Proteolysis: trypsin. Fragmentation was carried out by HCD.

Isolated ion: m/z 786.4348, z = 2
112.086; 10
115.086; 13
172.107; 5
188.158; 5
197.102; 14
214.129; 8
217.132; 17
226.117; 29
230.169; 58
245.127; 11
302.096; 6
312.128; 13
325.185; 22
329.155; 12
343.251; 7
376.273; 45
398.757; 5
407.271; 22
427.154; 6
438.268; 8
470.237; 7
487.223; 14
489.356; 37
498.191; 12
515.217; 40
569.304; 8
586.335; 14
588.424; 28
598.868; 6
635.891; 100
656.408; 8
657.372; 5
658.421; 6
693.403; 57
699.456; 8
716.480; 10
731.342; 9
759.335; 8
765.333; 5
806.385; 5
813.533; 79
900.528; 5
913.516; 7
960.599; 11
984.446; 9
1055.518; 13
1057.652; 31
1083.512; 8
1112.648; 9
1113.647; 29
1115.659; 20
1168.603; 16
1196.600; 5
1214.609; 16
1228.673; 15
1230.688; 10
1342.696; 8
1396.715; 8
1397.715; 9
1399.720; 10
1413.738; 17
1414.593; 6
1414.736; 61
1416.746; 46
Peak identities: y9++ (635.891); y5 (813.533); cleaved tag (230.169); y10++ (693.403); y1 (376.273); b5 (515.217); y2 (489.356); y7 (1057.652); int(PQ) (226.117); y3 (588.424); int(PQV) (325.185); int(PF-CO) (217.132); a11 (1168.603); a5 (487.223); a10 (1055.518); int(DGR) (329.155); b5-NH3 (498.191); y6 (960.599); int(PF) (245.127); y4 (716.480); R-NH3 immonium (112.086); b9 (984.446); a7 (731.342); b7 (759.335); b10 (1083.512); int(GR) (214.129); int(PQVI) (438.268); y4-NH3 (699.456); int(PFPQV) (569.304); int(PFPQ) (470.237); b3 (302.096); y8-NH3++ (598.868); b11 (1196.600)
Rank 1: ADDGRPFPQVIK(+229.16) - 99%
Elemental formula: C68[13C]4H115N18[15N]O20
Theoretical neutral mass: 1570.8670 Da
Mass error: -7.6 ppm
Explained intensity: 64%
Bond coverage: 9 of 11
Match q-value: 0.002
Precursor neutral mass: 1570.855 Da
Residues whose order the peaks leave open: A1-D2, G4-R5